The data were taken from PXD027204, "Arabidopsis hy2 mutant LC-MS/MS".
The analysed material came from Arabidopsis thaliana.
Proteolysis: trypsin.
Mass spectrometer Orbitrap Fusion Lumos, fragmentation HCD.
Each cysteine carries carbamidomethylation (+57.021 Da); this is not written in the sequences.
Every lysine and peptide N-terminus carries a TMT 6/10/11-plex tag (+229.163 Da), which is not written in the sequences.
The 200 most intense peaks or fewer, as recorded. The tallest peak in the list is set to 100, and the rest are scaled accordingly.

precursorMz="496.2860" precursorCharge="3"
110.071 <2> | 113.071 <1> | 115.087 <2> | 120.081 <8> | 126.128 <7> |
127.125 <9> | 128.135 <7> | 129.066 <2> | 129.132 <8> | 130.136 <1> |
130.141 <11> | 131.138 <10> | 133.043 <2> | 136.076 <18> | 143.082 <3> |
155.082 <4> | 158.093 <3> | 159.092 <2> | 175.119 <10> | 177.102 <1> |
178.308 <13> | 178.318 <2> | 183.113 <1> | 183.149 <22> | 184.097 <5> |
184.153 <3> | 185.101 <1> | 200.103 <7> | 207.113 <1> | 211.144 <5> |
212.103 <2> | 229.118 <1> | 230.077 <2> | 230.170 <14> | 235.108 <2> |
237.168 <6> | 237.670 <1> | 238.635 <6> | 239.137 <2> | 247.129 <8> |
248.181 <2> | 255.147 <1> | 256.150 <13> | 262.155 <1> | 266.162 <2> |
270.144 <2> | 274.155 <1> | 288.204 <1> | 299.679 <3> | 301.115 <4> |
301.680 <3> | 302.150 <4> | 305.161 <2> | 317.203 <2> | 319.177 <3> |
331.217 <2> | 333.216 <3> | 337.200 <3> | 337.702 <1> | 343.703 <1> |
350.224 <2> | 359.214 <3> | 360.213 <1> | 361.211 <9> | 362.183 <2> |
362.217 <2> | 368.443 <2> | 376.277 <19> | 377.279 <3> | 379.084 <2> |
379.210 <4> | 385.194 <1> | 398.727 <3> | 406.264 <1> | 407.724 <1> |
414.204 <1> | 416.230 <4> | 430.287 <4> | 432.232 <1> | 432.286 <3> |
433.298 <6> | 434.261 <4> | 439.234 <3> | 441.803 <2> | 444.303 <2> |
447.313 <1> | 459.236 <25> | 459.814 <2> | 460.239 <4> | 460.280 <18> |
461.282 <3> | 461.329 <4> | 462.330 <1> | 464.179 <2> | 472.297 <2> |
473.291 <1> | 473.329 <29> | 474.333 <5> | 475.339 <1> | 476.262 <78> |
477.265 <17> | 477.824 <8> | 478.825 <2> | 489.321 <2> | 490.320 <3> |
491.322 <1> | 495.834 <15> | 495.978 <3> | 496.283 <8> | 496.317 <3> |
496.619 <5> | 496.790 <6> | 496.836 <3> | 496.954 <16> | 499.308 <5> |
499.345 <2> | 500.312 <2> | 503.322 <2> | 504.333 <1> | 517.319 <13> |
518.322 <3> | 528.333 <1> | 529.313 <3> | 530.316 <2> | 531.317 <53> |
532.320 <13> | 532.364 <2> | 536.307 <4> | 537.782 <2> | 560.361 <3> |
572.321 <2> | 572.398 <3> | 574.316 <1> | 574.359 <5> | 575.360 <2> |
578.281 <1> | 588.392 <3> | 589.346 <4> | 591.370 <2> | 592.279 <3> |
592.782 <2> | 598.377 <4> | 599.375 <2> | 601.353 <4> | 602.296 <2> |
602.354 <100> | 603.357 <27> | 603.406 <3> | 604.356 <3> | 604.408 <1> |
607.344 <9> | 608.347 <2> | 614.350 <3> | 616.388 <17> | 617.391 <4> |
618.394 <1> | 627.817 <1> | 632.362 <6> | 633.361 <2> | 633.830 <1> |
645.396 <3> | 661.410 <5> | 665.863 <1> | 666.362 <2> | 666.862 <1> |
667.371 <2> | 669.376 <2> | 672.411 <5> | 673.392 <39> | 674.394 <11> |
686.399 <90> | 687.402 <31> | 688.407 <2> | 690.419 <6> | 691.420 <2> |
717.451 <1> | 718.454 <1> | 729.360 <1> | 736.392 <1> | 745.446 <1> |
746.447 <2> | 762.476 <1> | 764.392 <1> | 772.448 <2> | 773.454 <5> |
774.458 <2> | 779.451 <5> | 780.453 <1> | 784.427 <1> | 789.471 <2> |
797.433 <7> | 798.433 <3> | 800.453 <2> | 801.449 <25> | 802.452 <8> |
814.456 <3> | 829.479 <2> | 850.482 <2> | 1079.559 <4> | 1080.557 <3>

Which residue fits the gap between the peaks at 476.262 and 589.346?
Gap of 113.084 observed, consistent with residue mass 113.084 for leucine or isoleucine (L/I).

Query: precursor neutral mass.
1485.836 Da, which is the difference m/z − 1.00728 multiplied by 3.

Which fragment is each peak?
y(1) 175.119
y(3) 379.210
y(4) 476.262
y(4)²⁺ 238.635
y(5) 589.346
y(6) 686.399
y(6)²⁺ 343.703
y(7) 814.456
b(1) 361.211
b(2) 460.280
b(3) 531.317
b(4) 602.354
b(5) 673.392
b(6) 801.449
y(1)-NH3 158.093
y(2)-NH3 305.161
y(3)-NH3 362.183
y(4)-NH3 459.236
y(5)-NH3 572.321
y(6)-NH3 669.376
y(7)-NH3 797.433
b(6)-NH3 784.427
a(1) 333.216
a(2) 432.286
a(3) 503.322
a(4) 574.359
a(5) 645.396
a(6) 773.454
p³⁺ 496.283
internal AA-CO 115.087
internal AA 143.082
internal PG 155.082
internal PI-CO 183.149
internal AQ 200.103
internal PI 211.144
internal PGF 302.150
imm(F) 120.081
whole tag 230.170
reporter ion 126.128
reporter ion 127.125
reporter ion 128.135
reporter ion 129.132
reporter ion 130.136
reporter ion 130.141
reporter ion 131.138
internal PI-CO 13C 184.153
y(4)²⁺ 13C 239.137
b(1) 13C 362.217
y(4)-NH3 13C 460.239
b(2) 13C 461.282
y(4) 13C 477.265
p³⁺ 13C 496.619
b(3) 13C 532.320
a(4) 13C 575.360
b(4) 13C 603.357
b(4) 13C2 604.356
b(5) 13C 674.394
y(6) 13C 687.402
y(6) 13C2 688.407
a(6) 13C 774.458
y(7)-NH3 13C 798.433
b(6) 13C 802.452

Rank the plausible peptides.
* MVAAAQPIPGFR [99%]

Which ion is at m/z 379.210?
Peak at m/z 379.210, assigned y(3): the last 3 residues (GFR), charge 1+.